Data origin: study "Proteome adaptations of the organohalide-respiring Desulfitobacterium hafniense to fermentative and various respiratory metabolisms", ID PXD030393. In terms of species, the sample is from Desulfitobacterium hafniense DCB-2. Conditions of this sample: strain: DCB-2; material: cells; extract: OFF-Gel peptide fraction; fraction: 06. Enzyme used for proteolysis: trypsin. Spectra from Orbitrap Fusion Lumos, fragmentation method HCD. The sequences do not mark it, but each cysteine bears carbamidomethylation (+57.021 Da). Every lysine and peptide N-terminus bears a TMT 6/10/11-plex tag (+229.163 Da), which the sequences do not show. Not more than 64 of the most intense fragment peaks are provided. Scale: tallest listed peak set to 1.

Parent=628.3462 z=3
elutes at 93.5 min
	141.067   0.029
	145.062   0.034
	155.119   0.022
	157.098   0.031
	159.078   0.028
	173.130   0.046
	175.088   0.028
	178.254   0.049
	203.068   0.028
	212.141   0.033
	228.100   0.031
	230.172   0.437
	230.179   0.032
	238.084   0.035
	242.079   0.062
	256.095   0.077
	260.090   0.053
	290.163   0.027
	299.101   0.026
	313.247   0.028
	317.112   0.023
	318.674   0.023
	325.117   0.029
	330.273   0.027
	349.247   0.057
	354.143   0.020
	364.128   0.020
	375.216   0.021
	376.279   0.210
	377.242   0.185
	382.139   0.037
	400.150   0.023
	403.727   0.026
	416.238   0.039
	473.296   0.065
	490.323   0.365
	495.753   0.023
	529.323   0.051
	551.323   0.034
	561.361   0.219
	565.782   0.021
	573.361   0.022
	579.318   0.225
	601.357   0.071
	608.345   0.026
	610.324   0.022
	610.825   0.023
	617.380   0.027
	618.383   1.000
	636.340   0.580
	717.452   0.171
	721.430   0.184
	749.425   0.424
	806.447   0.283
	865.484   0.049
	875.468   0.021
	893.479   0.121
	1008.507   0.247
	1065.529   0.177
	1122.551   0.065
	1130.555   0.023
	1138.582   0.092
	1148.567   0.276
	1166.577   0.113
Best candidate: FW[Oxidation]GLGSDGTVGANK (0.90)
Modifications: oxidation on W2
Calculated mass: 1881.9991 Da
Explained intensity: 86%
Bond coverage: 13 of 13
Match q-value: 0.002
Observed mass: 1882.017 Da
Order not shown by the fragments: none
Marked peaks: int GT-H2O (141.067) | int GS (145.062) | int VG (157.098) | int GT (159.078) | int SD (203.068) | cleaved tag (230.172) | int GSD-H2O (242.079) | int GSD (260.090) | int GSDG (317.112) | a1+ (349.247) | y1+ (376.279) | b1+ (377.242) | y2-NH3+ (473.296) | y2+ (490.323) | a2+ (551.323) | y3+ (561.361) | b2+ (579.318) | y4-NH3+ (601.357) | a3+ (608.345) | y4+ (618.383) | b3+ (636.340) | y5+ (717.452) | a4+ (721.430) | b4+ (749.425) | b5+ (806.447) | a6+ (865.484) | b6-H2O+ (875.468) | b6+ (893.479) | b7+ (1008.507) | b8+ (1065.529) | a9+ (1138.582) | b9-H2O+ (1148.567) | b9+ (1166.577)